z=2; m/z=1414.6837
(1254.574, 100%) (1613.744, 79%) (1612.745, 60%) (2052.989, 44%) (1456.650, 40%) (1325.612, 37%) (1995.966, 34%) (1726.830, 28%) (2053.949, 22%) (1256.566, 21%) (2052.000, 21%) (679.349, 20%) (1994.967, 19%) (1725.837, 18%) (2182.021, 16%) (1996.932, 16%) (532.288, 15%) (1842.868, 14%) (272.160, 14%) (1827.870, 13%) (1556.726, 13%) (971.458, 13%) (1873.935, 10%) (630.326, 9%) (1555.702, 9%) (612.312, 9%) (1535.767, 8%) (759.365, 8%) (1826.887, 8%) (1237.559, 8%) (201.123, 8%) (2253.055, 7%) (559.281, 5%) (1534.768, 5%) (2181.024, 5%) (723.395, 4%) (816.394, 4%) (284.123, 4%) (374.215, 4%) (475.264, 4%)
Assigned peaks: y3 at 374.215; y4 at 475.264; y5 at 532.288; y6 at 679.349; y8 at 971.458; y11 at 1254.574; y12 at 1325.612; y13 at 1456.650; y15 at 1612.745; y16 at 1725.837; y17 at 1826.887; y19 at 1994.967; y20 at 2052.000; y21 at 2181.024; b2 at 201.123; b3 at 272.160; y11-NH3 at 1237.559; b6-H2O at 559.281; b7-H2O at 630.326; b8-H2O at 759.365; b9-H2O at 816.394; int EGP at 284.123; y15 13C at 1613.744; y16 13C at 1726.830; y19 13C at 1995.966; y20 13C at 2052.989
Putative IDs:
1. SIAFGTAEGPATIGVMAPGEYEFGTAQR: near certain, 99%
Modified residues: none; Calculated monoisotopic mass: 2827.3487 Da; Precursor mass error: +1.5 ppm; Cleavages seen: 16 of 27; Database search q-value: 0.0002; Measured neutral mass: 2827.353 Da; Order taken from the database: S1-I2, F4-A7, P10-A11, G14-V15, P18-E20, Y21-E22, A26-R28

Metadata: Enzyme: trypsin. The data come from Q Exactive.